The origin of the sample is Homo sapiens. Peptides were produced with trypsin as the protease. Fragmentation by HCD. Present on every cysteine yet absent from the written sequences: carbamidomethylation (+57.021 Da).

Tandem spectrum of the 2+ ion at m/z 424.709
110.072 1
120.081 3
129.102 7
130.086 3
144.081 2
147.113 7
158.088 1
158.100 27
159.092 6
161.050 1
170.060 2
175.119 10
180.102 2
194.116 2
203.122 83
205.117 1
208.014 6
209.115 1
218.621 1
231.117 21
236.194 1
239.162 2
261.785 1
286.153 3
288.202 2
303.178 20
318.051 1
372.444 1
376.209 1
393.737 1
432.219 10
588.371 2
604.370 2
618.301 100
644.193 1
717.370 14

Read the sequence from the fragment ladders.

The precursor ion (m/z 424.709, charge 2+) has a neutral mass of 847.403 Da.

Reading from the C-terminal end, the y series starts at water plus a proton (19.018):
y1 175.119: +156.101 = R
y2 303.178: +128.059 = Q
y3 432.219: +129.041 = E
y4 618.301: +186.082 = W
y5 717.370: +99.069 = V
From the end of the y ladder to the whole peptide (MH+): 131.04 = M

Peptide matched to the spectrum: MVWEQR, computed mass 847.401 Da.

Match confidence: 0.99
Annotation: [(618.301, "y4"), (203.122, "a2"), (231.117, "b2"), (303.178, "y2"), (717.370, "y5"), (432.219, "y3"), (175.119, "y1"), (159.092, "imm(W)"), (286.153, "y2-NH3")]